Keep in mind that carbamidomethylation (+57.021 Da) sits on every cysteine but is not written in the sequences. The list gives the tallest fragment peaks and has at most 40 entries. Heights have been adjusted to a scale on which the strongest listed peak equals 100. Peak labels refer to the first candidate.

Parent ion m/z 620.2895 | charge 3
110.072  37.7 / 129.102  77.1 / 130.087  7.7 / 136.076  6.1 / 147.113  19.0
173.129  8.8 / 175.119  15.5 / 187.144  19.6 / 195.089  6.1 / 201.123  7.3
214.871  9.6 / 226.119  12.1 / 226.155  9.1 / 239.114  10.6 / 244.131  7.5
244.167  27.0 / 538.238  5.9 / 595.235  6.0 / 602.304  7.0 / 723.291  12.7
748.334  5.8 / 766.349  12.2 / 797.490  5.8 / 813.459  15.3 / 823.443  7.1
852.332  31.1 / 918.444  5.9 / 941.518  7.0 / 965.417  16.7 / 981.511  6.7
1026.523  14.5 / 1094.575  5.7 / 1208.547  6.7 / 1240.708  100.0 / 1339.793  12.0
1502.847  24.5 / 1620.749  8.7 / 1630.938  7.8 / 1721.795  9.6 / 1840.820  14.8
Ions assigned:
175.119  y1
595.235  y4
723.291  y5
852.332  y6
965.417  y7
1208.547  y9
1620.749  y13
1721.795  y14
239.114  b2
538.238  b5
766.349  b7
748.334  b7-H2O
110.072  imm H
Possible sequences:
* HTGQNIDKIEQCMER 0.99
Modified residues: only the fixed ones
Calculated mass: 1857.8462 Da
Error: +0.3 ppm
Explained intensity: 28%
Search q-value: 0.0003
Protein match: ATP-dependent Clp protease proteolytic subunit (LOC100822145, I1IBV3)
Protein's organism: Brachypodium distachyon
Residues the ladder does not order: G3-N5, C12-E14

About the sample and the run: The sample was taken from Brachypodium distachyon. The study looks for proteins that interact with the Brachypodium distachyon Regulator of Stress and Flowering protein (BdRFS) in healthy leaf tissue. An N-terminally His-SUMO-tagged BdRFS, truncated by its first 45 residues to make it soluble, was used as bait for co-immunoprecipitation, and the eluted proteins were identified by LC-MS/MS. Recorded for this sample: material: leaf; health: healthy; extract: co-immunoprecipitation eluate, in-gel trypsin digest. Cleavage enzyme: trypsin. Spectra from Q Exactive HF. Charge deconvolution was applied to those fragments whose charge was readable.